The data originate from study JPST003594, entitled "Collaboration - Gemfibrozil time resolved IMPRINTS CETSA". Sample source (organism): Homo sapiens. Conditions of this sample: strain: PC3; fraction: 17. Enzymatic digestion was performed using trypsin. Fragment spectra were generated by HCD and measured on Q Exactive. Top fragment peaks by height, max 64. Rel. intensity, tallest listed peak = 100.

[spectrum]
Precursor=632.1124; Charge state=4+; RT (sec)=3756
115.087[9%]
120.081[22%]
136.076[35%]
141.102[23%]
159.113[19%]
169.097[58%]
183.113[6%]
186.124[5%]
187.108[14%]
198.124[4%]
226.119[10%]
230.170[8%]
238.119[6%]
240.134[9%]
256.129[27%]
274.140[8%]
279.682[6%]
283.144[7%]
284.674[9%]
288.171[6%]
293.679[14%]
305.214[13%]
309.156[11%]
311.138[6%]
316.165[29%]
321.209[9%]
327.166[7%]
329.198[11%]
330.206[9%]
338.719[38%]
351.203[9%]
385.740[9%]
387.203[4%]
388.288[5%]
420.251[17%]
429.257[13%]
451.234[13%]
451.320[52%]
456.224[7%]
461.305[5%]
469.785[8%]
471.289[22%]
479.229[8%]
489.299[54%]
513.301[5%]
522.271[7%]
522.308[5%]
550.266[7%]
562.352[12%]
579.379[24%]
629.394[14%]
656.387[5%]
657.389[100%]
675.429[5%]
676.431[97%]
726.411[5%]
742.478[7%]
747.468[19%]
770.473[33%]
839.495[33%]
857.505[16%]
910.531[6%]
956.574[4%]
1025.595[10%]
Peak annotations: y(1)+ +K[TMTpro] = 451.320 | y(2)+ +Q = 579.379 | y(3)+ +P = 676.431 | y(3)++ = 338.719 | y(4)+ +A = 747.468 | y(5)+ +Y = 910.531 | b(2)+ +[TMTpro]-PS = 489.299 | b(4)+ +PA = 657.389 | b(5)+ +I = 770.473 | b(6)+ +S = 857.505 | b(7)+ +V = 956.574 | y(2)-NH3+ = 562.352 | y(3)-NH3++ = 330.206 | b(2)-H2O+ = 471.289 | b(6)-H2O+ = 839.495 | b(8)-H2O+ = 1025.595 | a(2)+ = 461.305 | a(4)+ = 629.394 | a(5)+ = 742.478 | internal PA-CO = 141.102 | internal SV-CO = 159.113 | internal PA = 169.097 | internal SV = 187.108 | internal PQ-CO = 198.124 | internal PQ = 226.119 | internal SPA-H2O = 238.119 | internal APA = 240.134 | internal SPA = 256.129 | internal SVS = 274.140 | internal FY-CO = 283.144 | internal FY = 311.138 | internal PAF = 316.165 | internal SAPA = 327.166 | internal APAF = 387.203 | internal PAFY = 479.229 | internal PAFYA = 550.266 | immonium F = 120.081 | immonium Y = 136.076 | intact tag = 305.214
Candidates, best first:
* [TMTpro]-PSPAISVSVSAPAFYAPQK[TMTpro] (99%)
Formula: C105[13C]14H187N23[15N]4O32
Bonds covered: 10 of 18
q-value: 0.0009
Protein: Zyxin (ZYX, Q15942)
Order not fixed by the main ion series: P1-S2, P3-A4, S8-F14